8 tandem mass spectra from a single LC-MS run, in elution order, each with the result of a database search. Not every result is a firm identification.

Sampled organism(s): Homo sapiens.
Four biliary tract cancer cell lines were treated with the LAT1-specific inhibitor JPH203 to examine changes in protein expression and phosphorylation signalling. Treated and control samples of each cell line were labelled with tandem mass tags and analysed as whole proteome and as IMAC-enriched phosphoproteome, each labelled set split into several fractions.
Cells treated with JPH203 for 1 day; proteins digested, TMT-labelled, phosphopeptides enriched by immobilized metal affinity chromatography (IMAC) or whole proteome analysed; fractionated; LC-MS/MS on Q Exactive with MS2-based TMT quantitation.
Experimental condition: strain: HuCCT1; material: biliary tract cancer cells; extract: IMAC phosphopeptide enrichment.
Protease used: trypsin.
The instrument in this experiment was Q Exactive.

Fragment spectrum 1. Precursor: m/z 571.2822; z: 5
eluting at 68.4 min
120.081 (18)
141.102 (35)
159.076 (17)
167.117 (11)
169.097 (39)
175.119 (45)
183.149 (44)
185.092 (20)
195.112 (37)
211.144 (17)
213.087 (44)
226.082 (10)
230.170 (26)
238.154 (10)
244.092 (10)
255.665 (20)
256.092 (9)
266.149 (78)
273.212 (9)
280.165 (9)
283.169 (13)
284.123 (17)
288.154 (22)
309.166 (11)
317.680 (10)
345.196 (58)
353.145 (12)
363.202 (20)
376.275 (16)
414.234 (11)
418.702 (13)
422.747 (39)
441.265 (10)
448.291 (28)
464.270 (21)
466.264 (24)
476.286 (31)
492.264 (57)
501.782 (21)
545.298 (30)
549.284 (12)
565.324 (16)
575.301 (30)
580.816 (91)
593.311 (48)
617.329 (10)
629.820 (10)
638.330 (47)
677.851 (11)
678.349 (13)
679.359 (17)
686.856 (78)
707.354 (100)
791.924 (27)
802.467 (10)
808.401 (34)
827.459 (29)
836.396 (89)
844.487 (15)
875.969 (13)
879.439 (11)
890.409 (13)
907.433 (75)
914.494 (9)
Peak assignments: y1 175.119, y4 565.324, y4++ 283.169, b1 345.196, b2 492.264, b3 593.311, b4 707.354, b5 836.396, b6 907.433, y5-H3PO4++ 317.680, y7-H3PO4 844.487, y7-H3PO4++ 422.747, y8-H3PO4++ 466.264, y9-H3PO4++ 501.782, y10-H3PO4++ 545.298, y11-H3PO4++ 580.816, y12-H3PO4++ 638.330, y13-H3PO4++ 686.856, y15-H3PO4++ 791.924, y17-H3PO4++ 875.969, b3-H2O 575.301, b6-NH3 890.409, a2 464.270, a4 679.359, a5 808.401, a6 879.439, internal-AP-CO 141.102, internal-AS 159.076, internal-PP-CO 167.117, internal-AP 169.097, internal-PL-CO 183.149, internal-SP 185.092, internal-PP 195.112, internal-PL 211.144, internal-PD 213.087, internal-NE-H2O 226.082, internal-NE 244.092, internal-APP 266.149, internal-PDA 284.123, internal-PPAP 363.202, internal-PPAPL 476.286, imm(F) 120.081, tag ion 230.170
Call: (+229.16)-DFTNEAPPAPLPDASASPLS(+79.97)PHRR, 0.99
Residues whose order the peaks leave open: P7-S20, P21-R23

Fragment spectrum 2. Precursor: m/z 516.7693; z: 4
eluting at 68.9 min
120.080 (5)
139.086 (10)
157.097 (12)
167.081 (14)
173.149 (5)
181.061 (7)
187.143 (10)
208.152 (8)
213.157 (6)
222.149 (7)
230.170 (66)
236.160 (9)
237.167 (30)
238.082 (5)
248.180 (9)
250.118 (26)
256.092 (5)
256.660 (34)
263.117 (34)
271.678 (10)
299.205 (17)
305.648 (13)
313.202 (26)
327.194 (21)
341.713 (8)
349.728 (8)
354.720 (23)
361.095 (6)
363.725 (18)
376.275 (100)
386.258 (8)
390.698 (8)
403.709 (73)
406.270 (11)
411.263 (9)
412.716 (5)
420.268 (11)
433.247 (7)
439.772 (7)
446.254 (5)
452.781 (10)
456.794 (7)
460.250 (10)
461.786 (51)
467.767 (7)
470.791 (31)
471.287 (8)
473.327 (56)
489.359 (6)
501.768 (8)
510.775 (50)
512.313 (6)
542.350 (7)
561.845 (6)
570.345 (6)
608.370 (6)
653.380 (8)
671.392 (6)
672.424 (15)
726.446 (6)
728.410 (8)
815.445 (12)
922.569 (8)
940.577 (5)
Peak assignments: y1 376.275, y2 473.327, y2++ 237.167, b2++ 222.149, b3++ 305.648, b5++ 412.716, y3-H3PO4 542.350, y3-H3PO4++ 271.678, y4-H3PO4 671.392, y5-H3PO4 728.410, y6-H3PO4 815.445, b3-H3PO4 512.313, b3-H3PO4++ 256.660, b4-H3PO4++ 313.202, b5-H3PO4 726.446, b5-H3PO4++ 363.725, b5-H2O++ 403.709, b6-H3PO4++ 420.268, b6-H2O++ 460.250, b7-H3PO4 940.577, b7-H3PO4++ 470.791, b7-H2O++ 510.775, tag ion 230.170
Call: (+229.16)-RGS(+79.97)LTLTISGES(+79.97)PK(+229.16), 0.98
Residues whose order the peaks leave open: R1-G2, L4-T5, L6-S12

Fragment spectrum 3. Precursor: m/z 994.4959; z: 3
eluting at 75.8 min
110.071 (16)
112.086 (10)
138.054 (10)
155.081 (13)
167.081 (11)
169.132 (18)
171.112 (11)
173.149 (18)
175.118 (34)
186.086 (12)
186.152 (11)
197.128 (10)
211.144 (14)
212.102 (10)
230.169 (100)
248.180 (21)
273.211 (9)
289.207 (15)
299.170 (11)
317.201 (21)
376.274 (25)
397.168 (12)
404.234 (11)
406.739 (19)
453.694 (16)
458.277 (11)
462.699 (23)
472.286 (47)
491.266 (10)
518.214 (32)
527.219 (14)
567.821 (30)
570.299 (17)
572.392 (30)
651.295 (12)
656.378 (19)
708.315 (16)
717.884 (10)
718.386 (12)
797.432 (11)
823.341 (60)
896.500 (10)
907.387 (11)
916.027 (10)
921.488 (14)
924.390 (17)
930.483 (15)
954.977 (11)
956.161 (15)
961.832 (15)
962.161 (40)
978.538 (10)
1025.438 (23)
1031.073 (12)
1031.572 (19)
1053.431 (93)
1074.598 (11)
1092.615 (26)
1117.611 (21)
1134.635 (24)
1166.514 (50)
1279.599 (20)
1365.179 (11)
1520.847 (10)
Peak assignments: y1 175.118, y4 472.286, y7++ 406.739, b1 317.201, b2 404.234, b3 491.266, b4 651.295, b5 708.315, b6 823.341, b7 924.390, b8 1053.431, b9 1166.514, b10 1279.599, y11-H3PO4 1134.635, y11-H3PO4++ 567.821, y18-H3PO4++ 916.027, y20-H3PO4++ 1031.073, a1 289.207, a8 1025.438, precursor-H3PO4+++ 961.832, internal-LGQ 299.170, imm(R-NH3) 112.086, tag ion 230.169, precursor-H3PO4+++ isotope 962.161, y20-H3PO4++ isotope 1031.572
Call: (+229.16)-SSSC(+57.02)GDTELLGQATLPVGS(+79.97)PSRPLSR, 0.95
Residues whose order the peaks leave open: G11-S19, P20-R22, P23-S25

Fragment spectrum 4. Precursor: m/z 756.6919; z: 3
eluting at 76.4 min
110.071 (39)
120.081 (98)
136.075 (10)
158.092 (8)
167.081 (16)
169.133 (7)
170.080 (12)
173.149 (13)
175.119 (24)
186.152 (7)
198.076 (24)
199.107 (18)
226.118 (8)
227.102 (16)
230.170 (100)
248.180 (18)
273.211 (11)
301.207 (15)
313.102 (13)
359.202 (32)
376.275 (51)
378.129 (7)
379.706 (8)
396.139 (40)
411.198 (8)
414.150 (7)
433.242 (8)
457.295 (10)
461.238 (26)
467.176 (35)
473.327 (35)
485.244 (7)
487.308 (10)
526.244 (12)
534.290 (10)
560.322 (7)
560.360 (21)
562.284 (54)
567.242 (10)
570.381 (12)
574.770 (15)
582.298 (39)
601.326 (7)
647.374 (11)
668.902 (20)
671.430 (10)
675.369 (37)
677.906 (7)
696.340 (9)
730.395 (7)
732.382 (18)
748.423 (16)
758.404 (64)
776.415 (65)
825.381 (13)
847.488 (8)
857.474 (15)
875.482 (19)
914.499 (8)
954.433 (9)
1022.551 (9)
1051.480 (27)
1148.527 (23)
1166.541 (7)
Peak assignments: y1 175.119, y3 359.202, b1 301.207, b2 461.238, b3 562.284, b4 675.369, b5 776.415, b6 875.482, b7 1022.551, y1-NH3 158.092, y5-H3PO4 485.244, y6-H3PO4 582.298, y7-H3PO4 696.340, y8-H3PO4 825.381, y9-H3PO4 954.433, y10-H3PO4 1051.480, y10-H3PO4++ 526.244, y11-H3PO4 1148.527, y11-H3PO4++ 574.770, b5-H2O 758.404, b6-H2O 857.474, a1 273.211, a2 433.242, a3 534.290, a4 647.374, a5 748.423, a6 847.488, internal-PE-CO 199.107, internal-PE 227.102, internal-PPEEN 567.242, imm(F) 120.081, tag ion 230.170
Call: (+229.16)-AC(+57.02)TLTVFPPEENPGS(+79.97)PSR, 0.98
Residues whose order the peaks leave open: P8-S15, P16-S17

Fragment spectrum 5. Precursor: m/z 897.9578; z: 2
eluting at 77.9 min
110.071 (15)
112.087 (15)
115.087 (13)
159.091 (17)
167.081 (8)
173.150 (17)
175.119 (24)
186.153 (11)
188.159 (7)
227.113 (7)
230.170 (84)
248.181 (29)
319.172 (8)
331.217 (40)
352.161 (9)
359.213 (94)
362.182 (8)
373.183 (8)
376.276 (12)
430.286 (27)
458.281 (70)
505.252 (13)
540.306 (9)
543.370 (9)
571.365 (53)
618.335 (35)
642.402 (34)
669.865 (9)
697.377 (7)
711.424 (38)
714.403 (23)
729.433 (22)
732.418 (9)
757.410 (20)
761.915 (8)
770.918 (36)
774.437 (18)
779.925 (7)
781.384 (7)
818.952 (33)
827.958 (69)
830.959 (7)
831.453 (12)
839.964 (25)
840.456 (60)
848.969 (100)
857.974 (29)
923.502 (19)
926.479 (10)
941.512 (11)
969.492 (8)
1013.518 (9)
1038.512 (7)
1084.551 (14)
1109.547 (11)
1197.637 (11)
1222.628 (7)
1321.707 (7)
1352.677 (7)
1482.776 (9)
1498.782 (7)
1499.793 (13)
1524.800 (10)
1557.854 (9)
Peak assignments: y1 175.119, y3 319.172, y4 505.252, y5 618.335, y6 774.437, b1 359.213, b2 458.281, b3 571.365, b4 642.402, y6-NH3 757.410, y8-NH3 969.492, y12-H3PO4++ 669.865, b5-H3PO4 711.424, b7-H3PO4 923.502, b8-H3PO4++ 540.306, b12-H3PO4++ 761.915, a1 331.217, a2 430.286, a3 543.370, precursor-H3PO4++ 848.969, imm(R-NH3) 112.087, imm(W) 159.091, tag ion 230.170
Call: (+229.16)-EVLAS(+79.97)PDRLWGSR, 0.99
Residues whose order the peaks leave open: S5-D7, G11-S12

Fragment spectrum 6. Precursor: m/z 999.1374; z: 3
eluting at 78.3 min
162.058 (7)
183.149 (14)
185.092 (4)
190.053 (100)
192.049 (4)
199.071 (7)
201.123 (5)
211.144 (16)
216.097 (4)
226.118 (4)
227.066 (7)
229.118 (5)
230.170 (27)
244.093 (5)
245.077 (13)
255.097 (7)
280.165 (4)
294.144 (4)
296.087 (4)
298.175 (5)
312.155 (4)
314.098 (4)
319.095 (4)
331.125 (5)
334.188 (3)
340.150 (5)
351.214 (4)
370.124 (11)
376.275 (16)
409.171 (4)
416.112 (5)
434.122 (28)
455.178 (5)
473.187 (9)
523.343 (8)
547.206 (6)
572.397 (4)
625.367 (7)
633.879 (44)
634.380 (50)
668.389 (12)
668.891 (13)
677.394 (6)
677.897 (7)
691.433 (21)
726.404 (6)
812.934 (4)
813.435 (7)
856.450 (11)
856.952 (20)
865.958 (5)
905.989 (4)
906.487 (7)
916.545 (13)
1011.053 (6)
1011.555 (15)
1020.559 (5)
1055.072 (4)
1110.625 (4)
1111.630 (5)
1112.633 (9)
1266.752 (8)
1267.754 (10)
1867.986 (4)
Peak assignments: y1 376.275, y2 523.343, y4 691.433, y6 916.545, y9 1266.752, y9++ 633.879, b1 190.053, b2 319.095, b3 434.122, b4 547.206, y9-NH3++ 625.367, y10-H3PO4++ 668.389, y13-H3PO4++ 812.934, y14-H3PO4++ 856.450, y15-H3PO4++ 905.989, y17-H3PO4++ 1011.053, b2-CH4SO 255.097, b3-CH4SO 370.124, b3-H2O 416.112, a1 162.058, internal-PL-CO 183.149, internal-SP 185.092, internal-DL-CO 201.123, internal-PL 211.144, internal-QS 216.097, internal-PQ 226.118, internal-ED-H2O 227.066, internal-DL 229.118, internal-DQ 244.093, internal-ED 245.077, internal-SPL-H2O 280.165, internal-SPL 298.175, internal-DQS 331.125, internal-PPR 351.214, internal-EDLD 473.187, tag ion 230.170, y9++ isotope 634.380, y10-H3PO4++ isotope 668.891, y13-H3PO4++ isotope 813.435, y14-H3PO4++ isotope 856.952, y15-H3PO4++ isotope 906.487, y17-H3PO4++ isotope 1011.555, y9 isotope 1267.754
Call: (+42.01)-M(+15.99)EDLDQSPLVSSSDS(+79.97)PPRPQPAFK(+229.16), 0.50 or (+42.01)-M(+15.99)EDLDQSPLVSS(+79.97)SDSPPRPQPAFK(+229.16), 0.25 or (+42.01)-M(+15.99)EDLDQSPLVSSS(+79.97)DSPPRPQPAFK(+229.16), 0.20
The site of the modification is ambiguous.

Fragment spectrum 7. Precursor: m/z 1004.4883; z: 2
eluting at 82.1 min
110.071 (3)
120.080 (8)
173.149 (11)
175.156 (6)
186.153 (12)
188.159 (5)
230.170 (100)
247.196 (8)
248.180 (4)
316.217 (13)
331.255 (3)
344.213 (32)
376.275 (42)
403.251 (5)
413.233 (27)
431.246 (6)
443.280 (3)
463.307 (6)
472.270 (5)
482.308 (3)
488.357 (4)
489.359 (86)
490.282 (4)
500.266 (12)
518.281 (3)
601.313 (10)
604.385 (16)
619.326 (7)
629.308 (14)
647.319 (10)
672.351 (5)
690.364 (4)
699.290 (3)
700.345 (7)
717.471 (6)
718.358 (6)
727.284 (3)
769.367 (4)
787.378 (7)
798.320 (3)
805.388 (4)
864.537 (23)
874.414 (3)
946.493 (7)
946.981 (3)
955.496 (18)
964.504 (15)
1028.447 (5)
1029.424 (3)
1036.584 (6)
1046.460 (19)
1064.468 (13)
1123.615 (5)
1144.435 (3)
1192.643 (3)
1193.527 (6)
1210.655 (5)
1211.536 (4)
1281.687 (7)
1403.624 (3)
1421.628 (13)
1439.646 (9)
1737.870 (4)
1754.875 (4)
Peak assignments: y1 376.275, y2 489.359, y3 604.385, y4 717.471, y5 864.537, y7 1036.584, y8 1123.615, y9 1210.655, y10 1281.687, b1 344.213, b2 431.246, b4 727.284, b5 798.320, b9 1144.435, y9-H2O 1192.643, b2-H2O 413.233, b3-H3PO4 500.266, b4-H3PO4 629.308, b5-H3PO4 700.345, b6-H3PO4 787.378, b7-H3PO4 874.414, b9-H3PO4 1046.460, b10-H3PO4 1193.527, b12-H3PO4 1421.628, a1 316.217, a2 403.251, a4 699.290, precursor-H3PO4++ 955.496, imm(F) 120.080, tag ion 230.170
Call: (+229.16)-NSS(+79.97)EASSGDFLDLK(+229.16), 0.85 or (+229.16)-NS(+79.97)SEASSGDFLDLK(+229.16), 0.10
The site of the modification is ambiguous.
Residues whose order the peaks leave open: S3-E4, G8-D9

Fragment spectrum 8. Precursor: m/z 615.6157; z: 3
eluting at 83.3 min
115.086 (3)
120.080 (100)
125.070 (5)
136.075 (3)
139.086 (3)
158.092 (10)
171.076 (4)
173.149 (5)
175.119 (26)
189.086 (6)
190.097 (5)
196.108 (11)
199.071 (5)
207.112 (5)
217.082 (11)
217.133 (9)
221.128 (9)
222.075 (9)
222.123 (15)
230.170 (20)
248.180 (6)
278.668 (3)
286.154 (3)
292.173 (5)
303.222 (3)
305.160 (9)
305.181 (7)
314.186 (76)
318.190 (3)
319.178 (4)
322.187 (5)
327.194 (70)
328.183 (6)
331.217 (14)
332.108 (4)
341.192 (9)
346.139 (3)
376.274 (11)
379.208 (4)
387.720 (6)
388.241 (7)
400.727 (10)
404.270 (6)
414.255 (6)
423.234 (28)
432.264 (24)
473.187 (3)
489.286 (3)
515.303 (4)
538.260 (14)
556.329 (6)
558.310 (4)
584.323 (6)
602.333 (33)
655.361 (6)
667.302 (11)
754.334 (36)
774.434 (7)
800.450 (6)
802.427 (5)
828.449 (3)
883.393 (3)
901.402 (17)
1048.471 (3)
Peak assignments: y1 175.119, y2 322.187, y3 423.234, y4 538.260, y5 667.302, y6 754.334, y7 901.402, y8 1048.471, b1 331.217, b2 432.264, y1-NH3 158.092, y2-NH3 305.160, y7-H2O 883.393, b2-H2O 414.255, b3-H2O 515.303, b4-H3PO4 602.333, a1 303.222, a2 404.270, internal-SE-CO 189.086, internal-SE-H2O 199.071, internal-SE 217.082, internal-SED 332.108, imm(F) 120.080, tag ion 230.170
Call: (+229.16)-TTTS(+79.97)PFFSEDTFR, 0.80 or (+229.16)-TTT(+79.97)SPFFSEDTFR, 0.20
The site of the modification is ambiguous.